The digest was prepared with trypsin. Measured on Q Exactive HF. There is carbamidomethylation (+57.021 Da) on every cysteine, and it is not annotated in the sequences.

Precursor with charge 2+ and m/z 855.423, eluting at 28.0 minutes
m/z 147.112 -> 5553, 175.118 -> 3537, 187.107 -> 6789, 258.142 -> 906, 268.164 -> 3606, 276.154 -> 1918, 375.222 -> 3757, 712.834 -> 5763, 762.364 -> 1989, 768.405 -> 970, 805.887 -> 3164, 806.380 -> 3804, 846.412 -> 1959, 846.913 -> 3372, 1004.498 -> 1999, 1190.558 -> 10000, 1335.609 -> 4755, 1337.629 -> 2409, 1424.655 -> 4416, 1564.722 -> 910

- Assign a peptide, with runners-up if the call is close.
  {"VSVSFGEGATREDVEK": "confident"}

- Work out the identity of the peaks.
  y1 = 147.112, b2 = 187.107, y2-H2O = 258.142, b3-H2O = 268.164, y2 = 276.154, y3 = 375.222, y13++ = 712.834, y14++ = 762.364, y15++ = 805.887, parent-H2O++ = 846.412, parent-H2O++ isotope = 846.913, y9 = 1004.498, y11 = 1190.558, b13 = 1335.609, y12 = 1337.629, y13 = 1424.655

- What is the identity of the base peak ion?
  m/z 1190.558 is y11: the last 11 residues (GEGATREDVEK), charge 1+.

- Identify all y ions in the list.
  y1, y2, y3, y9, y11, y12, y13, y14 and y15.